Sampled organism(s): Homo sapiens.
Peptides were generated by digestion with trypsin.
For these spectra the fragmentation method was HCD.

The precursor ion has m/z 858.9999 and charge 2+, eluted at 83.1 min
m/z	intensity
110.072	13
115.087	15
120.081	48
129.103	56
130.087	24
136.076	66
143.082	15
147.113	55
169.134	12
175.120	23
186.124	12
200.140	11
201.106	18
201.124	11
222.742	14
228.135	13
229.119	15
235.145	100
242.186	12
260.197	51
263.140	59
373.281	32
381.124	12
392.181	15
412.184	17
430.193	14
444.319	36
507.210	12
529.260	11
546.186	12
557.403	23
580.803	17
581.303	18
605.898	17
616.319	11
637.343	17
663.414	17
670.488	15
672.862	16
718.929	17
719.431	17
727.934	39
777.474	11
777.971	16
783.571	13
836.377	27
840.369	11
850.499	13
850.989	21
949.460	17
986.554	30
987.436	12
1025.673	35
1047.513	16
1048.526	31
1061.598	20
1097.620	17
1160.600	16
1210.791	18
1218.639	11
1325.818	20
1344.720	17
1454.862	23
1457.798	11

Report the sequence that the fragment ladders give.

Precursor m/z 858.9999, charge 2+, neutral mass 1715.985 Da.

y-ion series, C-terminus onward, starting at 19.018 (water plus a proton):
y1 147.113: +128.095 = K
y2 260.197: +113.084 = L/I
y3 373.281: +113.084 = L/I
y4 444.319: +71.038 = A
y5 557.403: +113.084 = L/I
y6 670.488: +113.085 = L/I
y7 783.571: +113.083 = L/I
y9 1025.673: +242.102 = tentatively N + Q, order unknown
y11 1210.791: +185.118 = tentatively G + K, order unknown
y12 1325.818: +115.027 = D
y13 1454.862: +129.044 = E
Remaining mass between the last y ion and MH+: 262.13 = tentatively V + Y, order unknown

Reading from the N-terminal end, the b series starts at a proton (1.007):
b2 263.140: +262.133 = tentatively V + Y, order unknown
b3 392.181: +129.041 = E
b4 507.210: +115.029 = D
b ion 1047.513: +540.303 = an open gap
b ion 1160.600: +113.087 = L/I
b ion 1344.720: +184.120 = tentatively A + L/I, order unknown
b ion 1457.798: +113.078 = L/I
Final b -> MH+ less water: 241.18 = tentatively K + L/I, order unknown

That gives (262.133 Da)ED(185.118 Da)(242.102 Da)LLLALLK; these steps do not settle the rest. Mass does not tell L from I, so L stands for either.

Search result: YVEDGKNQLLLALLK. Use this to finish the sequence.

262.133: YV, 262.132 by calculation
185.118: GK, 185.116 by calculation
242.102: NQ, 242.102 by calculation
Whole peptide: calculated 1715.982 Da, measured 1715.985.

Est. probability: 99%
Fragment annotation: 129.103 (y1-18), 130.087 (y1-17), 136.076 (imm. Y), 147.113 (y1), 186.124 (int(GK)), 201.124 (int(VE-28)), 229.119 (int(VE)), 235.145 (a2), 242.186 (y2-18), 260.197 (y2), 263.140 (b2), 373.281 (y3), 392.181 (b3), 430.193 (int(EDGK)), 444.319 (y4), 507.210 (b4), 557.403 (y5), 580.803 (b10^2+), 581.303 (b10^2+ 13C), 605.898 (y11^2+), 637.343 (b11^2+), 663.414 (y12^2+), 670.488 (y6), 672.862 (b12^2+), 718.929 (y13-18^2+), 719.431 (y13-18^2+ 13C), 727.934 (y13^2+), 777.474 (y14^2+), 777.971 (y14^2+ 13C), 783.571 (y7), 1025.673 (y9), 1047.513 (b9), 1160.600 (b10), 1210.791 (y11), 1325.818 (y12), 1344.720 (b12), 1454.862 (y13), 1457.798 (b13)